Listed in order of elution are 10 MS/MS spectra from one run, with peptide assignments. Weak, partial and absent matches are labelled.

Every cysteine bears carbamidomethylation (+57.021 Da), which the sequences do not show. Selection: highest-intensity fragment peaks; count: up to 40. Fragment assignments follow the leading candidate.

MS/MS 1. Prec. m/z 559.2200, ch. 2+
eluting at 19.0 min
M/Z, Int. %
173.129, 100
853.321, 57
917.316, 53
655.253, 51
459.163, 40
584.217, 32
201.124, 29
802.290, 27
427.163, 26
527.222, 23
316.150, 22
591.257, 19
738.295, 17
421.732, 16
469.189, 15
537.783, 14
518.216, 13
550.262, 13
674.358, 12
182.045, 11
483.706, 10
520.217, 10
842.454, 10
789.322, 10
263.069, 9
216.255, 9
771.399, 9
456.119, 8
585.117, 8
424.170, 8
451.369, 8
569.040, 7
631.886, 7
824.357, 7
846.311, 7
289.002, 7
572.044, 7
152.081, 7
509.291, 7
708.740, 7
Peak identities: 469.189 (y_3); 584.217 (y_4); 655.253 (y_5); 802.290 (y_6); 917.316 (y_7); 459.163 (y_7^2); 201.124 (b_2); 316.150 (b_3); 738.295 (y_6-CH4SO); 853.321 (y_7-CH4SO); 427.163 (y_7-CH4SO^2); 173.129 (a_2); 527.222 (precursor-CH4SO^2); 263.069 (internal DM[Oxidation])
Call: SLDM[Oxidation]ADMM[Dioxidation]R (45%); SLDM[Oxidation]ADM[Dioxidation]MR (40%)
The peaks do not settle the modification site.

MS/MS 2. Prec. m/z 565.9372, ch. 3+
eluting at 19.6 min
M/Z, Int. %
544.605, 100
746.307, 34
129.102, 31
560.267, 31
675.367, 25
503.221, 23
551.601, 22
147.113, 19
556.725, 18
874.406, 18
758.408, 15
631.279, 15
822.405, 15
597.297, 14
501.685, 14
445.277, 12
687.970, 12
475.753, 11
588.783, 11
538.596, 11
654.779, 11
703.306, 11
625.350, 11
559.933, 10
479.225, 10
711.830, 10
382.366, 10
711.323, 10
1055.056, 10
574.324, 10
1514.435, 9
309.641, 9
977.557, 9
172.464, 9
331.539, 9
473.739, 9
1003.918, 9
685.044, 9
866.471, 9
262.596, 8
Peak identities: 147.113 (y_1); 445.277 (y_4); 574.324 (y_5); 675.367 (y_6); 822.405 (y_7); 475.753 (y_8^2); 597.297 (y_10^2); 503.221 (b_4); 631.279 (b_5); 746.307 (b_6); 874.406 (b_7); 654.779 (b_11^2); 711.323 (b_12^2); 129.102 (y_1-H2O); 758.408 (y_7-CH4SO); 588.783 (y_10-NH3^2); 544.605 (precursor-CH4SO^3); 559.933 (precursor-H2O^3); 560.267 (precursor-NH3^3); 711.830 (b_12^2 isotope)
Call: [Carbamyl]-TRSDQDKM[Oxidation]TEGLQK (85%)
Monoisotopic mass: 1694.7894 Da; Mass error: +0.2 ppm

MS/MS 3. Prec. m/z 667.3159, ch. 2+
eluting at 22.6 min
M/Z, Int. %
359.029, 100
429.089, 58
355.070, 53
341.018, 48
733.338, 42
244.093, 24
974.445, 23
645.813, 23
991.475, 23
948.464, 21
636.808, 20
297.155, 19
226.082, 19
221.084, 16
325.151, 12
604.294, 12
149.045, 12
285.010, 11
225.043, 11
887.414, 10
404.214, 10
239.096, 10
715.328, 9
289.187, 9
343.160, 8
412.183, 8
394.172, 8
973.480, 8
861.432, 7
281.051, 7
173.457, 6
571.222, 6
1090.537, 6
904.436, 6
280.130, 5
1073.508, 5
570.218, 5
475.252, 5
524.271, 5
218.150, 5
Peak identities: 218.150 (y_2); 289.187 (y_3); 404.214 (y_4); 475.252 (y_5); 604.294 (y_6); 733.338 (y_7); 904.436 (y_8); 991.475 (y_9); 1090.537 (y_10); 244.093 (b_2); 343.160 (b_3); 715.328 (y_7-H2O); 887.414 (y_8-NH3); 974.445 (y_9-NH3); 1073.508 (y_10-NH3); 226.082 (b_2-H2O); 325.151 (b_3-H2O); 412.183 (b_4-H2O)
Call: ENVSK[Carbamyl]EEADAAK (90%)
Monoisotopic mass: 1332.6157 Da; Mass error: +1.1 ppm

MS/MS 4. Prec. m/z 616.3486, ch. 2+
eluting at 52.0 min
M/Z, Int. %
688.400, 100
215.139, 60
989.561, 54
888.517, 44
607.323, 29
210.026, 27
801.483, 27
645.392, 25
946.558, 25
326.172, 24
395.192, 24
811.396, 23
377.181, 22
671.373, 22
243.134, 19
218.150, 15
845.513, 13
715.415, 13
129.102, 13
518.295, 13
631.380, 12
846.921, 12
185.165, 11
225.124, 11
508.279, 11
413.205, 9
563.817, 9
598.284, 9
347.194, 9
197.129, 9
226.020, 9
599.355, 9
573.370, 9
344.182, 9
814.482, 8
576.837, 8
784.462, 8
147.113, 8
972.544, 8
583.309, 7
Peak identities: 147.113 (y_1); 218.150 (y_2); 347.194 (y_3); 518.295 (y_4); 631.380 (y_5); 688.400 (y_6); 801.483 (y_7); 888.517 (y_8); 989.561 (y_9); 243.134 (b_2); 344.182 (b_3); 129.102 (y_1-H2O); 671.373 (y_6-NH3); 784.462 (y_7-NH3); 972.544 (y_9-NH3); 225.124 (b_2-H2O); 326.172 (b_3-H2O); 413.205 (b_4-H2O); 583.309 (b_6-H2O); 215.139 (a_2)
Call: ELTSLGLK[Carbamyl]EAK (90%)
Monoisotopic mass: 1230.6820 Da; Mass error: +0.6 ppm

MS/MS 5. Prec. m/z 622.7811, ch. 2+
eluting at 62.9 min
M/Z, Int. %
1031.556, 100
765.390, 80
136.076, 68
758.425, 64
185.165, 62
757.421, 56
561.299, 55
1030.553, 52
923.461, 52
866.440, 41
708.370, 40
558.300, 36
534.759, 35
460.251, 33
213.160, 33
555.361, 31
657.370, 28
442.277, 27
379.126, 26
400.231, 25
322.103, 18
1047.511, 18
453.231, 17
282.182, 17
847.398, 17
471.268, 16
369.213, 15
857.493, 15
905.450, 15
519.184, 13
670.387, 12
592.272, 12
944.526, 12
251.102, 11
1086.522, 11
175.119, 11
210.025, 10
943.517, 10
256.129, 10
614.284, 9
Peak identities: 460.251 (y_4); 561.299 (y_5); 708.370 (y_6); 765.390 (y_7); 866.440 (y_8); 923.461 (y_9); 1086.522 (y_10); 322.103 (b_2); 379.126 (b_3); 905.450 (y_9-H2O); 453.231 (y_9-H2O^2); 534.759 (y_10-H2O^2); 519.184 (b_5-H2O); 136.076 (imm. Y)
Call: [Carbamyl]-DYGTGFTGREV (85%)
Monoisotopic mass: 1243.5469 Da; Mass error: +0.6 ppm

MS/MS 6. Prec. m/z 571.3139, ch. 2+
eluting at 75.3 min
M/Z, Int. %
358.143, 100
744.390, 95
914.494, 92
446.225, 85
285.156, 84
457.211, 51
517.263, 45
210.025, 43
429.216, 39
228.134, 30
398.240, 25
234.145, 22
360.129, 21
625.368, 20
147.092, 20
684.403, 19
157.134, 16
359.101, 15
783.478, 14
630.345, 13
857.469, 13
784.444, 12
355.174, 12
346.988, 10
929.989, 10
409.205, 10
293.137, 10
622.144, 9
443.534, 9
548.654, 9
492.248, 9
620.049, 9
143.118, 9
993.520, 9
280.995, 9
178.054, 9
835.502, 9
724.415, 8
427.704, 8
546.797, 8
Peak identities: 234.145 (y_2); 446.225 (y_4); 517.263 (y_5); 630.345 (y_6); 744.390 (y_7); 857.469 (y_8); 914.494 (y_9); 228.134 (b_2); 285.156 (b_3); 398.240 (b_4); 625.368 (b_6)
Call: [Carbamyl]-AIGINLAPDSK (85%)
Monoisotopic mass: 1140.6139 Da; Mass error: -0.6 ppm

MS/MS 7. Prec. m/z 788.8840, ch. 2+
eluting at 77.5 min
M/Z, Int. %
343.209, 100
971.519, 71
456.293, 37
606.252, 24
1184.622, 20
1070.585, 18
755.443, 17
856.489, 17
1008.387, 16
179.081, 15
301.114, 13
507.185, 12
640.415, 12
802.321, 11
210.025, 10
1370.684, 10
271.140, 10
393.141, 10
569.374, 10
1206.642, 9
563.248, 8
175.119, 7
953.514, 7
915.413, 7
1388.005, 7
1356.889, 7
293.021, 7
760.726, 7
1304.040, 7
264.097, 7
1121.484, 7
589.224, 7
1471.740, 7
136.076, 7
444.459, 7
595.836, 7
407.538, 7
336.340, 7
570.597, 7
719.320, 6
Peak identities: 175.119 (y_1); 343.209 (y_3); 456.293 (y_4); 569.374 (y_5); 640.415 (y_6); 755.443 (y_7); 856.489 (y_8); 971.519 (y_9); 1070.585 (y_10); 1184.622 (y_11); 1370.684 (y_13); 264.097 (b_2); 393.141 (b_3); 507.185 (b_4); 606.252 (b_5); 1008.387 (b_9); 1121.484 (b_10); 953.514 (y_9-H2O); 589.224 (b_5-NH3); 179.081 (a_1); 301.114 (internal GEN); 136.076 (imm. Y)
Call: [Carbamyl]-YGENVDTDAIIPAR (85%)
Monoisotopic mass: 1575.7529 Da; Mass error: +0.3 ppm

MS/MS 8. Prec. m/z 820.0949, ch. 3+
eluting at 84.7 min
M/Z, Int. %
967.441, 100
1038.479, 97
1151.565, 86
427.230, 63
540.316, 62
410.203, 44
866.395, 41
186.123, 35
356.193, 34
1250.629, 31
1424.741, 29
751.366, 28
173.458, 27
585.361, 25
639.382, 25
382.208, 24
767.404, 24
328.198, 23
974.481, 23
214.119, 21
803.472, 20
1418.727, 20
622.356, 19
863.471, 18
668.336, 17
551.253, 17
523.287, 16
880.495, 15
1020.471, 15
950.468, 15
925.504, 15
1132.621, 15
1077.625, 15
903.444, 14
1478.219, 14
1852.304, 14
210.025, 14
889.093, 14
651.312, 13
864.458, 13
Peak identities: 551.253 (y_4); 751.366 (y_6); 866.395 (y_7); 967.441 (y_8); 1038.479 (y_9); 1151.565 (y_10); 1250.629 (y_11); 1418.727 (y_13); 356.193 (b_4); 427.230 (b_5); 540.316 (b_6); 639.382 (b_7); 925.504 (b_10); 903.444 (y_8-CH4SO); 974.481 (y_9-CH4SO); 1020.471 (y_9-H2O); 950.468 (y_19-H2O^2); 410.203 (b_5-NH3); 523.287 (b_6-NH3); 622.356 (b_7-NH3); 328.198 (a_4)
Call: GANLAIVTNAGGPAVLATDSLM[Oxidation]EQK via the M+1 peak (99%)
Monoisotopic mass: 2456.2581 Da

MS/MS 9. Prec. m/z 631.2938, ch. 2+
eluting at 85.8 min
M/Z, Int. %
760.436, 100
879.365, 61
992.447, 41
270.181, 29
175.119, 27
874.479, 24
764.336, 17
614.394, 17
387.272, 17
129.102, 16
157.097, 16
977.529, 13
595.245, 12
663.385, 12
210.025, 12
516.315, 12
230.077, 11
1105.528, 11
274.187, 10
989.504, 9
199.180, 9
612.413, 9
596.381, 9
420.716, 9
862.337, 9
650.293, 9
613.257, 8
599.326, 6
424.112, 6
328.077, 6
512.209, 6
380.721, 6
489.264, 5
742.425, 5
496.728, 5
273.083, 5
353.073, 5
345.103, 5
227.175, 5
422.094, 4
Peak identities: 175.119 (y_1); 274.187 (y_2); 387.272 (y_3); 516.315 (y_4); 663.385 (y_5); 760.436 (y_6); 380.721 (y_6^2); 874.479 (y_7); 989.504 (y_8); 273.083 (b_2); 742.425 (y_6-H2O)
Call: [Carbamyl]-DNDNPFELVR (85%)
Monoisotopic mass: 1260.5735 Da; Mass error: -0.3 ppm

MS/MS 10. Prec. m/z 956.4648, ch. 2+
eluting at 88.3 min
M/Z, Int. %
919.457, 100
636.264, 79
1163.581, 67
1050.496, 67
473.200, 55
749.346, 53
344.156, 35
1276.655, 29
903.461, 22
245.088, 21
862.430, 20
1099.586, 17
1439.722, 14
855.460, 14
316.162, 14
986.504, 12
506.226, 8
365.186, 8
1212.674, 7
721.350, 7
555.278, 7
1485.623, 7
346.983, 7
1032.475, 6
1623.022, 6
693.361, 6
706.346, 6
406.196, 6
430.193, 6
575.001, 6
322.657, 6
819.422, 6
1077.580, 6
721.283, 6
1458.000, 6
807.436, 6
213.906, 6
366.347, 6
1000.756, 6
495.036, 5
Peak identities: 365.186 (y_3); 693.361 (y_6); 919.457 (y_8); 1050.496 (y_9); 1163.581 (y_10); 1276.655 (y_11); 1439.722 (y_12); 245.088 (b_3); 344.156 (b_4); 473.200 (b_5); 636.264 (b_6); 749.346 (b_7); 862.430 (b_8); 855.460 (y_8-CH4SO); 986.504 (y_9-CH4SO); 1099.586 (y_10-CH4SO); 1212.674 (y_11-CH4SO); 316.162 (a_4); 721.350 (a_7); 406.196 (internal EYI); 555.278 (internal PESQI)
Call: [Carbamyl]-SGGVEYIIMPESQIM[Oxidation]AK (90%)
Monoisotopic mass: 1910.9118 Da; Mass error: +1.7 ppm

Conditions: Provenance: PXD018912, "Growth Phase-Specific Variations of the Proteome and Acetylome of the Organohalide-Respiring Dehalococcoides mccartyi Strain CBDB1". Taxon: Dehalococcoides mccartyi CBDB1. Sample conditions: strain: CBDB1; material: cells; medium: carbonate-buffered synthetic medium with acetate, hydrogen and 1,2,3-trichlorobenzene. Proteolytic enzyme: trypsin.